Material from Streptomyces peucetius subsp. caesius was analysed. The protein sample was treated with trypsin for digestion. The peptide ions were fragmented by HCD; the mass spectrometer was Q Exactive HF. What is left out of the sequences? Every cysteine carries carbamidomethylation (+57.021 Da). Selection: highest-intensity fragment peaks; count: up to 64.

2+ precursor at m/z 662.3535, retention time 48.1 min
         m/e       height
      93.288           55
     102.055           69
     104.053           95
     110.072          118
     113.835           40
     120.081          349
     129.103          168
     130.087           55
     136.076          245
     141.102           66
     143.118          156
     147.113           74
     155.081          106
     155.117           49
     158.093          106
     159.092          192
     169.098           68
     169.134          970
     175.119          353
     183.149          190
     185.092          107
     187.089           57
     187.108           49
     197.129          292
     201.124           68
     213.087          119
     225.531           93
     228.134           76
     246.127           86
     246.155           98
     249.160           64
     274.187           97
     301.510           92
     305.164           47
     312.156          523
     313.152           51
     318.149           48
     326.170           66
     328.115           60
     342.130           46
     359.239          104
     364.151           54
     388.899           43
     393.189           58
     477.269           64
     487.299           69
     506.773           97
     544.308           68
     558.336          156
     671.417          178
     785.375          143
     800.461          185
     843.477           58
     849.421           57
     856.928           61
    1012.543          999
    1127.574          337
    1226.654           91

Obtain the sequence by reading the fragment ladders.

The 2+ precursor ion, m/z 662.3535, has neutral mass 1322.692 Da.

The y ladder begins at 19.018 (water plus a proton) and is read from the C-terminus:
y1 175.119: +156.101 = R
y2 246.155: +71.036 = A
y3 359.239: +113.084 = L/I
y4 487.299: +128.060 = Q
y5 558.336: +71.037 = A
y6 671.417: +113.081 = L/I
y7 800.461: +129.044 = E
y9 1012.543: +212.082 = possibly D + P (order not shown)
y10 1127.574: +115.031 = D
y11 1226.654: +99.080 = V
Interval from the last y ion to the full peptide (MH+): 97.05 = P

b series, read from the N-terminus, starting from a proton (1.007):
b2 197.129: +196.122 = possibly P + V (order not shown)
b3 312.156: +115.027 = D

Together the steps give PVD<212.082>ELAQLAR, with each open stretch written as its mass. Read L as L or I.

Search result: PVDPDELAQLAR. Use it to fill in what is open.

212.082 = PD (calculated 212.080)
Calculated mass 1322.683 Da; observed 1322.692 Da.

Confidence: 99%
Labelled peaks:
175.119 y1
246.155 y2
359.239 y3
487.299 y4
558.336 y5
671.417 y6
800.461 y7
1012.543 y9
506.773 y9 2+
1127.574 y10
1226.654 y11
197.129 b2
312.156 b3
158.093 y1-NH3
169.134 a2
185.092 internal DP-CO
213.087 internal DP
328.115 internal DPD
342.130 internal PDE
102.055 imm. E